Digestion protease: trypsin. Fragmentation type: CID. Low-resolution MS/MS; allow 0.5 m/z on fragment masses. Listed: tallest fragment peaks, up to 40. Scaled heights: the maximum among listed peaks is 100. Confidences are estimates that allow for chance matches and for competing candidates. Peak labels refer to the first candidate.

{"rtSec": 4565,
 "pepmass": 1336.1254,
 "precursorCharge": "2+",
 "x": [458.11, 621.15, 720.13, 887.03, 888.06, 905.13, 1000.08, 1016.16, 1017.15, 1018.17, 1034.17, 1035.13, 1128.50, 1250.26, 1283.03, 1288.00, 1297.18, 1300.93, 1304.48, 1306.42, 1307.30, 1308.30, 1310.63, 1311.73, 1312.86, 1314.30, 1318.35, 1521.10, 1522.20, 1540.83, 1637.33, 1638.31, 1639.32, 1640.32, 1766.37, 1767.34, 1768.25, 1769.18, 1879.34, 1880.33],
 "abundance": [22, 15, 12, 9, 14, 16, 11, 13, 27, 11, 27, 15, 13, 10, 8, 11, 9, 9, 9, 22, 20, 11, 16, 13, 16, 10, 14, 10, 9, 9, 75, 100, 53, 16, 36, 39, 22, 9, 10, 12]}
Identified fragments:
y4	458.11
y5	621.15
y12	1306.42
y15	1637.33
y16	1766.37
y22^2+	1250.26
b8	905.13
b9	1034.17
b8-H2O	887.03
b8-NH3	888.06
b9-H2O	1016.16
b9-NH3	1017.15
b9-NH3 isotope	1018.17
b9 isotope	1035.13
y12 isotope	1307.30
y16 isotope	1767.34
Potential peptides:
#1 GDQTNFEIEPSFGVEASELYPDVK (confidence 90%)
Mods: none | Chemical formula: C119H175N27O43 | Precursor mass error: +1.0 ppm | Share of listed intensity explained: 48% | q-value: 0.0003 | Precursor neutral mass: 2670.236 Da